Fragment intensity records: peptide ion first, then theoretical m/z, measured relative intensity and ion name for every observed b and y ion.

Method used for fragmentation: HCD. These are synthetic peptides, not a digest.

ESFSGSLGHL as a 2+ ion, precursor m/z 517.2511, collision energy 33
[
132.102=30 (y1+)
217.082=160 (b2+)
269.161=550 (y2+)
326.182=560 (y3+)
335.680=10 (y7++)
364.150=20 (b3+)
409.214=30 (y8++)
439.266=230 (y4+)
526.298=250 (y5+)
583.320=790 (y6+)
670.352=1000 (y7+)
817.420=210 (y8+)
904.452=60 (y9+)
]

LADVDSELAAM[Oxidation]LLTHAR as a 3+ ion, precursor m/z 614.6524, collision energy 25
[
185.128=190 (b2+)
246.156=10 (y2+)
300.155=120 (b3+)
383.215=20 (y3+)
399.224=20 (b4+)
484.263=50 (y4+)
500.274=10 (y9++)
514.251=20 (b5+)
556.816=30 (y10++)
597.347=20 (y5+)
621.337=30 (y11++)
664.853=90 (y12++)
710.431=20 (y6+)
722.367=330 (y13++)
730.325=10 (b7+)
771.901=170 (y14++)
829.414=1000 (y15++)
857.466=20 (y7+)
864.933=420 (y16++)
928.503=30 (y8+)
999.540=30 (y9+)
1112.625=10 (y10+)
]

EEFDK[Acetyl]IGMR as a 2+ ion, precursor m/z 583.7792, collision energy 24
[
175.119=100 (y1+)
259.092=200 (b2+)
306.159=90 (y2+)
363.181=1000 (y3+)
381.202=40 (y6++)
454.737=420 (y7++)
476.265=510 (y4+)
521.188=10 (b4+)
646.370=200 (y5+)
691.293=50 (b5+)
761.397=350 (y6+)
804.377=30 (b6+)
908.466=470 (y7+)
]

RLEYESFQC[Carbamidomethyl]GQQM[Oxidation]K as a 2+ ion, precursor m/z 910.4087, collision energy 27
[
147.113=200 (y1+)
270.192=100 (b2+)
294.148=790 (y2+)
399.235=480 (b3+)
422.207=220 (y3+)
550.265=60 (y4+)
562.298=130 (b4+)
607.287=390 (y5+)
691.341=840 (b5+)
699.809=170 (b11++)
763.838=370 (b12++)
767.317=380 (y6+)
778.373=360 (b6+)
837.356=310 (b13++)
895.376=220 (y7+)
925.441=600 (b7+)
1042.444=110 (y8+)
1053.500=1000 (b8+)
1129.476=310 (y9+)
1213.531=500 (b9+)
1258.519=60 (y10+)
1270.552=250 (b10+)
1398.611=820 (b11+)
1421.582=140 (y11+)
1526.669=650 (b12+)
1673.705=90 (b13+)
]

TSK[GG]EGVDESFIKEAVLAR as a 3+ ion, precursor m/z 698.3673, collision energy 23
[
175.119=40 (y1+)
189.087=80 (b2+)
246.156=10 (y2+)
359.240=30 (y3+)
393.745=80 (y7++)
431.225=260 (b3+)
450.287=30 (y8++)
458.309=40 (y4+)
529.346=60 (y5+)
560.267=200 (b4+)
567.338=120 (y10++)
631.859=160 (y11++)
658.388=130 (y6+)
689.372=290 (y12++)
716.357=70 (b6+)
738.906=70 (y13++)
767.417=920 (y14++)
782.878=50 (b13++)
786.483=90 (y7+)
818.397=60 (b14++)
831.384=50 (b7+)
831.938=1000 (y15++)
867.931=30 (b15++)
899.567=40 (y8+)
924.473=50 (b16++)
953.007=340 (y16++)
960.427=40 (b8+)
996.523=40 (y17++)
1194.527=40 (b10+)
1307.611=40 (b11+)
]

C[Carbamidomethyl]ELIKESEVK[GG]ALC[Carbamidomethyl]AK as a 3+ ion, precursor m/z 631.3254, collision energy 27
[
147.113=180 (y1+)
218.150=140 (y2+)
290.081=640 (b2+)
378.181=320 (y3+)
402.723=430 (y6++)
403.165=490 (b3+)
430.713=30 (b7++)
452.258=310 (y7++)
491.265=350 (y4+)
495.234=120 (b8++)
516.249=160 (b4+)
544.768=50 (b9++)
560.295=80 (y9++)
562.302=1000 (y5+)
644.344=30 (b5+)
665.837=110 (b10++)
688.864=540 (y11++)
701.356=80 (b11++)
745.406=600 (y12++)
757.898=50 (b12++)
773.386=100 (b6+)
801.948=860 (y13++)
804.440=590 (y6+)
860.418=70 (b7+)
866.469=150 (y14++)
873.432=40 (b14++)
903.508=140 (y7+)
989.461=310 (b8+)
1032.551=50 (y8+)
1088.529=240 (b9+)
1119.583=110 (y9+)
1248.625=80 (y10+)
]

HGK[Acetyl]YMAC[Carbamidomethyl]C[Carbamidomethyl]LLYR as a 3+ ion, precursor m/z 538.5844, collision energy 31
[
175.119=320 (y1+)
264.632=170 (b4++)
330.152=220 (b5++)
338.182=300 (y2+)
365.193=190 (b3+)
365.671=200 (b6++)
442.710=70 (y6++)
451.266=690 (y3+)
528.257=820 (b4+)
564.350=620 (y4+)
659.297=660 (b5+)
724.381=1000 (y5+)
730.334=700 (b6+)
884.412=790 (y6+)
890.365=70 (b7+)
955.449=370 (y7+)
1050.395=60 (b8+)
]

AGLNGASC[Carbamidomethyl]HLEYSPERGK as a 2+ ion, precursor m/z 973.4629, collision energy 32
[
360.235=167 (y3+)
484.251=83 (b6+)
586.331=500 (y5+)
673.363=500 (y6+)
731.841=208 (y12++)
795.870=292 (y14++)
836.426=500 (y7+)
852.892=375 (y15++)
868.373=167 (b9+)
909.434=375 (y16++)
937.944=125 (y17++)
965.469=1000 (y8+)
981.457=250 (b10+)
1078.553=458 (y9+)
1110.500=250 (b11+)
1215.612=375 (y10+)
1273.563=83 (b12+)
1360.595=83 (b13+)
1375.642=292 (y11+)
1462.674=417 (y12+)
1533.711=125 (y13+)
1590.733=208 (y14+)
]

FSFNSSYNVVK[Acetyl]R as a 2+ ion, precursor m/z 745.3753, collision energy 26
[
175.119=260 (y1+)
235.108=310 (b2+)
345.224=340 (y2+)
382.176=50 (b3+)
444.293=580 (y3+)
496.219=160 (b4+)
497.769=20 (y8++)
543.361=240 (y4+)
554.791=70 (y9++)
583.251=110 (b5+)
628.325=290 (y10++)
657.404=570 (y5+)
670.283=30 (b6+)
671.841=80 (y11++)
820.468=680 (y6+)
833.346=20 (b7+)
907.500=930 (y7+)
947.389=30 (b8+)
994.532=1000 (y8+)
1046.458=60 (b9+)
1108.575=790 (y9+)
1145.526=20 (b10+)
1255.643=240 (y10+)
1315.632=20 (b11+)
1342.675=90 (y11+)
]

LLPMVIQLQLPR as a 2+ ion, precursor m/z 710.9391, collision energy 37
[
175.119=100 (y1+)
227.175=120 (b2+)
272.172=320 (y2+)
324.228=20 (b3+)
385.256=170 (y3+)
513.314=230 (y4+)
597.855=50 (y10++)
626.398=400 (y5+)
754.457=780 (y6+)
867.541=1000 (y7+)
966.609=870 (y8+)
1097.650=430 (y9+)
1194.703=550 (y10+)
]

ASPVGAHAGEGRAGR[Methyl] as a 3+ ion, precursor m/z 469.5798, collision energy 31
[
159.076=50 (b2+)
265.662=70 (y5++)
358.694=20 (y7++)
394.212=60 (y8++)
462.742=160 (y9++)
498.260=80 (y10++)
526.771=1000 (y11++)
576.305=380 (y12++)
581.292=30 (b13++)
624.831=390 (y13++)
668.347=20 (y14++)
]